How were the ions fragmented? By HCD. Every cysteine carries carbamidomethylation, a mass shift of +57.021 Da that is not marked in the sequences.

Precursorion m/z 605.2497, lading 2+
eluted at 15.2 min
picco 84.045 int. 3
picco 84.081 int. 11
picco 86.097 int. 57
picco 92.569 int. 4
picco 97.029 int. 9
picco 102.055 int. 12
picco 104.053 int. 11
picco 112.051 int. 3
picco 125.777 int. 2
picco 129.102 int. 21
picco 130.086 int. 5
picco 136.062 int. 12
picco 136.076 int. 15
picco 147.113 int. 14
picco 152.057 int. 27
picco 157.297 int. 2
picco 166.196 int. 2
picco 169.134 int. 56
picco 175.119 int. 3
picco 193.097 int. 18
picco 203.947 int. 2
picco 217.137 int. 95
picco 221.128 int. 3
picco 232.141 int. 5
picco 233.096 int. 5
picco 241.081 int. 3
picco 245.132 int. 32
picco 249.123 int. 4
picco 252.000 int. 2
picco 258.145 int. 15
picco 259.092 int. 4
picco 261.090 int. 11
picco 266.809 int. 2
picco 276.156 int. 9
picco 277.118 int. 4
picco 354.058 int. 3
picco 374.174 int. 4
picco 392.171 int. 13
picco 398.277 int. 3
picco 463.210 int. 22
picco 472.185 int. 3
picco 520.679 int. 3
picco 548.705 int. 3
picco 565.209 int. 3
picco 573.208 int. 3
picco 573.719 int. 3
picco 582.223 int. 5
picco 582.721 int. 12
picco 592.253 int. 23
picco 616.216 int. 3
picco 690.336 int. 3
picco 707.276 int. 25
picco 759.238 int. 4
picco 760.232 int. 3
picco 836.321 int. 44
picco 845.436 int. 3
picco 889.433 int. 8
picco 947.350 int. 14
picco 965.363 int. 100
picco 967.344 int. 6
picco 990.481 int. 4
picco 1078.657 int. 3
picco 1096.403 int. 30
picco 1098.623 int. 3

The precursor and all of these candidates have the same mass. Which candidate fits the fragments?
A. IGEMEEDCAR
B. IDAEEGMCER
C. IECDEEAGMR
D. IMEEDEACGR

Candidate D, IMEEDEACGR. Count the b and y ions that match: 3 for A, 3 for B, 4 for C and 12 for D.

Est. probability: 99%
What each peak is: imm E-H2O at 84.045, imm L/I at 86.097, imm E at 102.055, imm M at 104.053, y1 at 175.119, a2 at 217.137, y2 at 232.141, ME-CO internal at 233.096, EE-H2O internal at 241.081, b2 at 245.132, EE internal at 259.092, ME internal at 261.090, b3 at 374.174, y3 at 392.171, y4 at 463.210, y9++ at 548.705, y5 at 592.253, y6 at 707.276, y7 at 836.321, y8-H2O at 947.350, y8 at 965.363, y9 at 1096.403